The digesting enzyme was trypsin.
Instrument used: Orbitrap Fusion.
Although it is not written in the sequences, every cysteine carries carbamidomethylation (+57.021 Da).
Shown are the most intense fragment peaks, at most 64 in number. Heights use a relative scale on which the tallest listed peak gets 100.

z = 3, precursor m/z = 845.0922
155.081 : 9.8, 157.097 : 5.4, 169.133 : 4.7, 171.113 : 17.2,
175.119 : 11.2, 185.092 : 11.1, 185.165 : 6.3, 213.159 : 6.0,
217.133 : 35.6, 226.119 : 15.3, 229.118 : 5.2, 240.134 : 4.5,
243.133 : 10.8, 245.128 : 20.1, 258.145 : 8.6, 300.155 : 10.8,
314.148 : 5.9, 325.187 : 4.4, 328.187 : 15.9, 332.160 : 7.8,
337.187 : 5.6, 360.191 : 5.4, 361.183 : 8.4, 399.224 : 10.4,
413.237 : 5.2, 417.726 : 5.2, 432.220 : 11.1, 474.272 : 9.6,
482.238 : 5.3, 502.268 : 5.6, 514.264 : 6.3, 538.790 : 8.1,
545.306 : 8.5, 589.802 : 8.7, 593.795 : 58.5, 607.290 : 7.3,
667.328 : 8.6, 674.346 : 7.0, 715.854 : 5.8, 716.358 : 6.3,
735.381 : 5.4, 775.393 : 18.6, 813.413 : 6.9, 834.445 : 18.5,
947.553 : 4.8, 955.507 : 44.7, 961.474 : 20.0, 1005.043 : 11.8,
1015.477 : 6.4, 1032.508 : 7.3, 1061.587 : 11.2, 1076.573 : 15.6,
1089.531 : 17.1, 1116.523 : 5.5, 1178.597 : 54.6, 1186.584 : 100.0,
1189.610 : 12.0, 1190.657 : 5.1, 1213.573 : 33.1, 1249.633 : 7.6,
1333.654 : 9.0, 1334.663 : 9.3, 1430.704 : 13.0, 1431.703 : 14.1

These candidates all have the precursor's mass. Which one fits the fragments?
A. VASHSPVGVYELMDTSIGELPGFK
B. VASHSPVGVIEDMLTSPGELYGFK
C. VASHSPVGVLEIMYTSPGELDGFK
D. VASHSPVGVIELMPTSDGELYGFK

Final answer: D, VASHSPVGVIELMPTSDGELYGFK.

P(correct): 99%
Ions assigned:
b2: 171.113
b3-H2O: 240.134
b3: 258.145
b9^2+: 417.726
b10^2+: 474.272
b5: 482.238
y4: 514.264
b11^2+: 538.790
y11^2+: 607.290
b8: 735.381
y7: 813.413
b9: 834.445
y9: 1015.477
b11: 1076.573
y10: 1116.523
y11: 1213.573
Apparently also in the isolation window: GLSPFPGAWTEIAGER, charge 2, m/z 844.43; its peaks: y1 175.119, y3 361.183, y4 432.220, b5 502.268, y5 545.306, y6 674.346, y7 775.393, y8 961.474, y9 1032.508, y10 1089.531, y11 1186.584, y12 1333.654, y13 1430.704